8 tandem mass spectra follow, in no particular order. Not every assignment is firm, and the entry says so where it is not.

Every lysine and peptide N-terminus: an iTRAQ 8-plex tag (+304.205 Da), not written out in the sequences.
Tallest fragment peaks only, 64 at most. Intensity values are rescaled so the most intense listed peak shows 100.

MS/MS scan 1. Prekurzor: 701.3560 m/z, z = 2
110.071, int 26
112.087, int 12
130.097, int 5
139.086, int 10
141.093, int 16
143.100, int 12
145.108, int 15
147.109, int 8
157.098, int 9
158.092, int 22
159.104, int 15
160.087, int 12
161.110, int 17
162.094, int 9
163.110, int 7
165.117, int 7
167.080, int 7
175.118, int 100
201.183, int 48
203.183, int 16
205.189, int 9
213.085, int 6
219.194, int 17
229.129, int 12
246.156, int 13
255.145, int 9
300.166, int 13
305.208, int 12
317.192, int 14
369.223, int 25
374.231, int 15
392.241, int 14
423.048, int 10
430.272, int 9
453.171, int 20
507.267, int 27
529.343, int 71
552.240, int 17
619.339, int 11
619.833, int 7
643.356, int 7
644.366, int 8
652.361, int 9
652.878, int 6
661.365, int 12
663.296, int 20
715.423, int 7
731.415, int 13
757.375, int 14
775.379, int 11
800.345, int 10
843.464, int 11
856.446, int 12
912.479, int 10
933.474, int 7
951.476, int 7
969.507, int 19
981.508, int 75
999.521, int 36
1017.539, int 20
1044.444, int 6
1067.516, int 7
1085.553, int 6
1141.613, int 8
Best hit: SS[Phospho]QADVIAAR [0.90]; alternatively S[Phospho]SQADVIAAR [0.10]
The peaks do not settle the modification site.
Mods: phosphorylation on S2; Monoisotopic mass: 1400.6968 Da; Precursor error: +0.5 ppm; Backbone bonds with an ion: 9 of 9; Measured neutral mass: 1400.697 Da
Peak labels (first sequence):
  175.12 y1
  529.34 y5
  158.09 y1-NH3
  392.24 b1
  317.19 y3
  300.17 y3-NH3
  246.16 y2
  112.09 R-NH3 immonium
  229.13 y2-NH3
  775.38 b5-H3PO4
  843.46 y8
  912.48 y9-H3PO4
  652.36 precursor-H3PO4²⁺
  430.27 y4
  644.37 y6
  1067.52 b7-H2O
  715.42 y7

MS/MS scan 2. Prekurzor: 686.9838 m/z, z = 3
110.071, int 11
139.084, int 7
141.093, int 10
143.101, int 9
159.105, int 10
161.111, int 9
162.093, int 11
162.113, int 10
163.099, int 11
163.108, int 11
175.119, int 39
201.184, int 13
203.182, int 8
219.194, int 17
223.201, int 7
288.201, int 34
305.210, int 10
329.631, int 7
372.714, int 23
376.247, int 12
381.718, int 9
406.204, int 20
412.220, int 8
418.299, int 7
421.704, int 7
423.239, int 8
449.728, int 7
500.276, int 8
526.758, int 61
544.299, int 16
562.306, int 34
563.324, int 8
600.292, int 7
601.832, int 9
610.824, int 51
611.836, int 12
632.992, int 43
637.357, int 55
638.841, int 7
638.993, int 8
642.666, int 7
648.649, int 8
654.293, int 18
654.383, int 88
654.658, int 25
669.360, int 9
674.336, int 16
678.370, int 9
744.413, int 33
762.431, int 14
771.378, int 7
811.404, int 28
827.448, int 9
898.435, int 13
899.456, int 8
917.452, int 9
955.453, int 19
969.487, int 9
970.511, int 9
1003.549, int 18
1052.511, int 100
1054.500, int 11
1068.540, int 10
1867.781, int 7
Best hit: ST[Phospho]SLSM[Oxidation]PGSHQEELR [0.30]; alternatively STS[Phospho]LSM[Oxidation]PGSHQEELR [0.30]; alternatively S[Phospho]TSLSM[Oxidation]PGSHQEELR [0.30]; alternatively STSLS[Phospho]M[Oxidation]PGSHQEELR [0.15]
The peaks do not settle the modification site.
Measured neutral mass: 2057.930 Da
Peak labels (first sequence):
  1052.51 y9
  526.76 y9²⁺
  175.12 y1
  562.31 b3-H3PO4
  288.20 y2
  811.40 y6
  406.20 y6²⁺
  955.45 y8
  674.34 y5
  762.43 b5-H3PO4
  898.44 y7
  110.07 H immonium
  305.21 cleaved tag
  449.73 y7²⁺
  1867.78 b14-NH3

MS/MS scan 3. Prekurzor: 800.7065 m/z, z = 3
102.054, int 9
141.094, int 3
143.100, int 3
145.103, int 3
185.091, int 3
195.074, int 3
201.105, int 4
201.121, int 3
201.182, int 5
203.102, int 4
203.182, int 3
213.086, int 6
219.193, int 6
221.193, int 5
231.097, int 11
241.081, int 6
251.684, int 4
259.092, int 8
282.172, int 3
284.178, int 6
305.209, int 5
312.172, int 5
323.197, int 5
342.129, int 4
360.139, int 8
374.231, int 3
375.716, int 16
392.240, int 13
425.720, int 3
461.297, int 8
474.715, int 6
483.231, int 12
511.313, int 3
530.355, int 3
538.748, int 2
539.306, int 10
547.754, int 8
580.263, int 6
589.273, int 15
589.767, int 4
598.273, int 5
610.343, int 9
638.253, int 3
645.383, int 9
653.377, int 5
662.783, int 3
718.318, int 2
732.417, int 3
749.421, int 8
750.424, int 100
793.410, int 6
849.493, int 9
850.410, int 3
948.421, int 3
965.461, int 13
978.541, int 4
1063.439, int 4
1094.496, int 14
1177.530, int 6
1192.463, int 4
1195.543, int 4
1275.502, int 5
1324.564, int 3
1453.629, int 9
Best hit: SFAS[Phospho]NGDETEEVPKDS [0.99]
Mods: phosphorylation on S4; Monoisotopic mass: 2399.0991 Da; Precursor error: -0.6 ppm; Backbone bonds with an ion: 10 of 15; Measured neutral mass: 2399.098 Da
Peak labels:
  750.42 y4
  375.72 y4²⁺
  1094.50 b8-H3PO4
  965.46 b7-H3PO4
  392.24 b1
  231.10 internal-ET
  539.31 b2
  102.05 E immonium
  1453.63 b11-H3PO4
  610.34 b3
  849.49 y5
  645.38 internal-PKD
  259.09 internal-EE
  360.14 internal-ETE
  213.09 internal-ET-H2O
  793.41 b5-H3PO4
  241.08 internal-EE-H2O
  305.21 cleaved tag
  653.38 y3
  1275.50 b9-H2O
  978.54 y6
  1192.46 b8
  1195.54 b9-H3PO4
  203.10 internal-ET-CO
  342.13 internal-ETE-H2O
  1063.44 b7
  511.31 a2
  732.42 y4-H2O
  530.36 internal-PK
  1324.56 b10-H3PO4
  948.42 b6

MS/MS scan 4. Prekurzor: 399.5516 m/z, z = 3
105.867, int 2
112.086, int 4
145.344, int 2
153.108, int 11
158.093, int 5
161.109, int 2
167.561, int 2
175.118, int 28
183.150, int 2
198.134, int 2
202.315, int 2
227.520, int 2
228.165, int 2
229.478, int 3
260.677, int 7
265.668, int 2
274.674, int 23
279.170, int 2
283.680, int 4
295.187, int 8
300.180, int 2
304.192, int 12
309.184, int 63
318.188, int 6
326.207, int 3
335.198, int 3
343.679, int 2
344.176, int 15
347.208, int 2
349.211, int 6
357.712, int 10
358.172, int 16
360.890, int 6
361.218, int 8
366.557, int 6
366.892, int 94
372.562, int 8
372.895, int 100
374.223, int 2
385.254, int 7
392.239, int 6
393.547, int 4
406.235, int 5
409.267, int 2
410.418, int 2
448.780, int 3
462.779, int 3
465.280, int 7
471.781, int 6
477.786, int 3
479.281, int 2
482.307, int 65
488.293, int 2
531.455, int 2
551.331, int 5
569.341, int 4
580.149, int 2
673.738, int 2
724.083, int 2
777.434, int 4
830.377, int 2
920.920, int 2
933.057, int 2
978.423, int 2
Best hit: SRS[Phospho]PPLR [0.95]
Mods: phosphorylation on S3; Monoisotopic mass: 1195.6381 Da; Precursor error: -4.3 ppm; Backbone bonds with an ion: 5 of 6; Measured neutral mass: 1195.633 Da
Peak labels:
  366.89 precursor-H3PO4³⁺
  482.31 y4
  309.18 b3-H3PO4²⁺
  175.12 y1
  274.67 b2²⁺
  358.17 b3²⁺
  357.71 b4-H3PO4²⁺
  385.25 y3
  465.28 y4-NH3
  392.24 b1
  158.09 y1-NH3
  551.33 y5-H3PO4
  406.24 b5-H3PO4²⁺
  112.09 R-NH3 immonium
  393.55 precursor-H2O³⁺
  462.78 b6-H3PO4²⁺
  265.67 b2-H2O²⁺

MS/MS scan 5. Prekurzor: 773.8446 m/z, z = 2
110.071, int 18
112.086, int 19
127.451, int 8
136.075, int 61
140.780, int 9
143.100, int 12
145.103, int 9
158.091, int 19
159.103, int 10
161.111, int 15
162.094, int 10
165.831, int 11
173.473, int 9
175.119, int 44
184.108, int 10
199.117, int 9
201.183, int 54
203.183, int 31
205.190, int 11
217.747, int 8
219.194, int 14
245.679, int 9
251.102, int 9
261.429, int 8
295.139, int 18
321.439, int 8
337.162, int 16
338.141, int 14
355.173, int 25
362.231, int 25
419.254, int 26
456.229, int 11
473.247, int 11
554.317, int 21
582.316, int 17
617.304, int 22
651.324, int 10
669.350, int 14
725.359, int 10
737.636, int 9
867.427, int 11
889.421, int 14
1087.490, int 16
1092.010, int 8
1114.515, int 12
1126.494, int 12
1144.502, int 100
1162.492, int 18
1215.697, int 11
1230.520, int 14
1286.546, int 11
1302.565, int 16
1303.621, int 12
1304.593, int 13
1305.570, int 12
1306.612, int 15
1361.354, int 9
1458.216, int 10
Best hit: GGYSYGSTQS[Phospho]R [0.80]; alternatively GGYSYGST[Phospho]QSR [0.15]
The peaks do not settle the modification site.
Measured neutral mass: 1545.675 Da
Peak labels (first sequence):
  136.08 Y immonium
  175.12 y1
  419.25 b2
  362.23 b1
  617.30 y6-H3PO4
  554.32 a3
  112.09 R-NH3 immonium
  158.09 y1-NH3
  582.32 b3
  1087.49 y10-H3PO4
  669.35 b4
  889.42 b6
  473.25 y4-H3PO4

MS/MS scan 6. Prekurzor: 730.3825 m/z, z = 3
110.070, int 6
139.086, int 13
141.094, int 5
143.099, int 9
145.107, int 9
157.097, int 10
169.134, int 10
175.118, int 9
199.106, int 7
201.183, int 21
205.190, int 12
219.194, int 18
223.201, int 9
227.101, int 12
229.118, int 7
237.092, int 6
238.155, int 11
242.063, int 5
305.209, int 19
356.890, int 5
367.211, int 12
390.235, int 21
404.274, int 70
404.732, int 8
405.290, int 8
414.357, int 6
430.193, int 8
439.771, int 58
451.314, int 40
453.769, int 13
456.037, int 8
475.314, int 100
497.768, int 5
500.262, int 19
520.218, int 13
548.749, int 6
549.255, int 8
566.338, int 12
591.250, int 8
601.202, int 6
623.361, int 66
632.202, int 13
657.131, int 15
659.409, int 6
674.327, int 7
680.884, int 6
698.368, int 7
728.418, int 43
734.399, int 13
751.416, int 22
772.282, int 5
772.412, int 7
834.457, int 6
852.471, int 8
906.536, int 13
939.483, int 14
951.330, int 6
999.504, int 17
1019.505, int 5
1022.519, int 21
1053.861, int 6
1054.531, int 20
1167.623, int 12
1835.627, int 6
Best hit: VAPSS[Phospho]PVLDSTQGDK [0.95]
Mods: phosphorylation on S5; Monoisotopic mass: 2188.1238 Da; Precursor error: +0.9 ppm; Backbone bonds with an ion: 11 of 14; Measured neutral mass: 2188.126 Da
Peak labels:
  475.31 b2
  404.27 b1
  623.36 y3
  728.42 b5-H3PO4
  451.31 y1
  751.42 y4
  1022.52 b7
  1054.53 y7
  305.21 cleaved tag
  939.48 y6
  734.40 y4-NH3
  566.34 y2
  367.21 y4-H2O²⁺
  1167.62 y8
  852.47 y5
  229.12 internal-LD
  834.46 y5-H2O
  659.41 b4

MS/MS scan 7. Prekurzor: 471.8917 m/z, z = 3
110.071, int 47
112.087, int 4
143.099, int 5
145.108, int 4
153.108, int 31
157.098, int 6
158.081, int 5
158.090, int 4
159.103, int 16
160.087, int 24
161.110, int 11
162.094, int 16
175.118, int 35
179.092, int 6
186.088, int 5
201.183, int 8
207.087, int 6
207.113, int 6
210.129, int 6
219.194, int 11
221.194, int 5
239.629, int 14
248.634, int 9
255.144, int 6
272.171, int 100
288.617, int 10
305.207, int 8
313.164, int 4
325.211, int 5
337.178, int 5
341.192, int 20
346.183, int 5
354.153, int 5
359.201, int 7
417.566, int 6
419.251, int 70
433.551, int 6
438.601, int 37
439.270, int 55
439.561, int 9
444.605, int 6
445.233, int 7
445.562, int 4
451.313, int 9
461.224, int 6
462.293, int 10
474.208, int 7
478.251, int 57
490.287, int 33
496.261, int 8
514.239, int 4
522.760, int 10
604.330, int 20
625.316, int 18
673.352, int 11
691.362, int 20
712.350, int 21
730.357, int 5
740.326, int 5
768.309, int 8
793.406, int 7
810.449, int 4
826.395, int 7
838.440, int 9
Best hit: NANSFHS[Phospho]PR [0.99]
Mods: phosphorylation on S7; Monoisotopic mass: 1412.6505 Da; Precursor error: +2.0 ppm; Backbone bonds with an ion: 7 of 8; Measured neutral mass: 1412.653 Da
Peak labels:
  272.17 y2
  419.25 b1
  478.25 y4-H3PO4
  110.07 H immonium
  175.12 y1
  490.29 b2
  712.35 y6-H3PO4
  341.19 y3-H3PO4
  604.33 b3
  691.36 b4
  625.32 y5-H3PO4
  239.63 y4-H3PO4²⁺
  673.35 b4-H2O
  522.76 b7-H3PO4²⁺
  288.62 y4²⁺
  462.29 a2
  838.44 b5
  826.40 y7-H3PO4
  255.14 y2-NH3
  186.09 internal-AN
  313.16 y5-H3PO4²⁺
  158.09 y1-NH3
  112.09 R-NH3 immonium

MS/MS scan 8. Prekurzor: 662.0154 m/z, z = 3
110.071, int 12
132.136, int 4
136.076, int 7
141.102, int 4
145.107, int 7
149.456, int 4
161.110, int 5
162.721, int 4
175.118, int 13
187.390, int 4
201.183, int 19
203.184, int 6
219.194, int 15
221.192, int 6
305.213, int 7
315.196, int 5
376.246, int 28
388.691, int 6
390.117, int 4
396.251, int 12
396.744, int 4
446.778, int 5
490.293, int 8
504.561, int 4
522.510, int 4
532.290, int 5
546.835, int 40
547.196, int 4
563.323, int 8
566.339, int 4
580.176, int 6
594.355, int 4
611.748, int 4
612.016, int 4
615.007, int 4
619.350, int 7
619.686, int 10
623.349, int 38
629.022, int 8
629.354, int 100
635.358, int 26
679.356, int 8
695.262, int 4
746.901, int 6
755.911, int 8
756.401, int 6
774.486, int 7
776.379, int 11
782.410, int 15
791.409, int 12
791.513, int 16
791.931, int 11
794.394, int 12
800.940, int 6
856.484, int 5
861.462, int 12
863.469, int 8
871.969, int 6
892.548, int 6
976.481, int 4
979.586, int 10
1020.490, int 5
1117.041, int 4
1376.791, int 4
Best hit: ASS[Phospho]FDISTPSKR [0.55]; alternatively AS[Phospho]SFDISTPSKR [0.45]
The peaks do not settle the modification site.
Measured neutral mass: 1983.024 Da
Peak labels (first sequence):
  629.35 precursor-H3PO4³⁺
  546.84 y7²⁺
  376.25 b1
  175.12 y1
  794.39 b5-H3PO4
  396.25 y4²⁺
  979.59 y6
  755.91 y11-H3PO4²⁺
  490.29 y6²⁺
  305.21 cleaved tag
  892.55 y5
  446.78 y5²⁺

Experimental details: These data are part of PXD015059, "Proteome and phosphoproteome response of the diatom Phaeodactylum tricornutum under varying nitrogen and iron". This sample is of Phaeodactylum tricornutum origin. Proteins were cut into peptides with trypsin. The mass spectrometer used for acquisition was LTQ Orbitrap Velos.